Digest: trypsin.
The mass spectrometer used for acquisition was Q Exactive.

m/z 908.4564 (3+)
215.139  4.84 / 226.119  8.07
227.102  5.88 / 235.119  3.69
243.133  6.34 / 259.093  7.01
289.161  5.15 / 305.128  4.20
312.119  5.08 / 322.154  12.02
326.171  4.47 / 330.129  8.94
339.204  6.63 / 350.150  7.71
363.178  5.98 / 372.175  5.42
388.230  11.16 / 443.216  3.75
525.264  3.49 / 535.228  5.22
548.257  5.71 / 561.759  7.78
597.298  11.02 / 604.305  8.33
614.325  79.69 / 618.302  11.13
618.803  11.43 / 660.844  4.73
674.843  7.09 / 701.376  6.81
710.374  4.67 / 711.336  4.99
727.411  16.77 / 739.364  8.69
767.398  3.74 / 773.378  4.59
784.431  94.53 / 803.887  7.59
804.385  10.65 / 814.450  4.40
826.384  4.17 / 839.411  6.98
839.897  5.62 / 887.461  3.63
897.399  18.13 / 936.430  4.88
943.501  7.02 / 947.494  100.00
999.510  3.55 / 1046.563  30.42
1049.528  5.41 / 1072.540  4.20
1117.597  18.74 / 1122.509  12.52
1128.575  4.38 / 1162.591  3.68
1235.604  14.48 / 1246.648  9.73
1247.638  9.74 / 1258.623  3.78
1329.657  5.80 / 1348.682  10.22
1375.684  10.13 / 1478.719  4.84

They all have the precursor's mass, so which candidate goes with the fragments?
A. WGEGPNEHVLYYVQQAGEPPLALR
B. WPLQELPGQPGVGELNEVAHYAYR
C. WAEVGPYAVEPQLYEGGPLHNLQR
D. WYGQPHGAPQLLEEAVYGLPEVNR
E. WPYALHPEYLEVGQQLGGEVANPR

D fits best.

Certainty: confident, 99%
Annotation:
- 215.139: internal LE-CO
- 226.119: internal QP
- 227.102: internal PE
- 235.119: internal PH
- 243.133: internal LE
- 259.093: internal EE
- 289.161: y_2
- 312.119: internal EEA-H2O
- 322.154: a_2
- 326.171: internal PEV
- 330.129: internal EEA
- 339.204: internal PQL
- 350.150: b_2
- 363.178: internal QPH
- 372.175: internal LEE
- 388.230: y_3
- 443.216: internal LEEA
- 535.228: b_4
- 561.759: b_10^2
- 597.298: y_5-NH3
- 614.325: y_5
- 618.302: b_11^2
- 618.803: b_11^2 M+1
- 674.843: b_12^2
- 710.374: internal PQLLEE
- 727.411: y_6
- 739.364: b_13^2
- 767.398: y_7-NH3
- 784.431: y_7
- 803.887: b_14^2
- 804.385: b_14^2 M+1
- 839.411: b_15^2
- 897.399: b_8
- 947.494: y_8
- 1046.563: y_9
- 1117.597: y_10
- 1122.509: b_10
- 1235.604: b_11
- 1246.648: y_11
- 1348.682: b_12
- 1375.684: y_12